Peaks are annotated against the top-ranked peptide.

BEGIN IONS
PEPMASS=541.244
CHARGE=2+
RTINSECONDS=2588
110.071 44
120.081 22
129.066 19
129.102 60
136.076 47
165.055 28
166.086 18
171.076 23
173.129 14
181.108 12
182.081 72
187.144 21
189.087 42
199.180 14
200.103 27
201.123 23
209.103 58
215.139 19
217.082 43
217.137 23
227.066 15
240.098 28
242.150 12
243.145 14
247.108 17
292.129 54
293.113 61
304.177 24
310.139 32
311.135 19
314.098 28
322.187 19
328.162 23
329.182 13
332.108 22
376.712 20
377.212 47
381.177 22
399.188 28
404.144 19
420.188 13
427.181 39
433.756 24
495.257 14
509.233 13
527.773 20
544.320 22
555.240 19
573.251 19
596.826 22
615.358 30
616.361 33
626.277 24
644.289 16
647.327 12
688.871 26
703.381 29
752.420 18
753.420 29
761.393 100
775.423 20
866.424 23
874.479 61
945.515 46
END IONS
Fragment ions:
| m/z | ion |
|---|---|
| 182.081 | y1 |
| 310.139 | y2 |
| 509.233 | y4 |
| 332.108 | b3 |
| 573.251 | b5 |
| 644.289 | b6 |
| 292.129 | y2-H2O |
| 293.113 | y2-NH3 |
| 420.188 | y3-H2O |
| 227.066 | b2-H2O |
| 314.098 | b3-H2O |
| 427.181 | b4-H2O |
| 555.240 | b5-H2O |
| 626.277 | b6-H2O |
| 217.082 | a2 |
| 328.162 | int. QAQ |
| 329.182 | int. SLQ |
| 136.076 | Imm-Y |
Candidate: EDSLQAQQY
How sure: 99%
Mods: none; Molecular formula: C45H68N12O19; Intensity explained: 30%; Backbone bonds with an ion: 5 of 8; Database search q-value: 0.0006; From protein: Spectrin alpha chain, non-erythrocytic 1 (SPTAN1, Q13813); Position in protein: 887-895; Observed mass: 1080.473 Da

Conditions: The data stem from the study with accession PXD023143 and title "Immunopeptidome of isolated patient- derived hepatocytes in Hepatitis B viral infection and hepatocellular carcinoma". Organism: Homo sapiens. Digestion protocol: none (no protease). MS2 spectra: HCD, acquired on Orbitrap Fusion Lumos.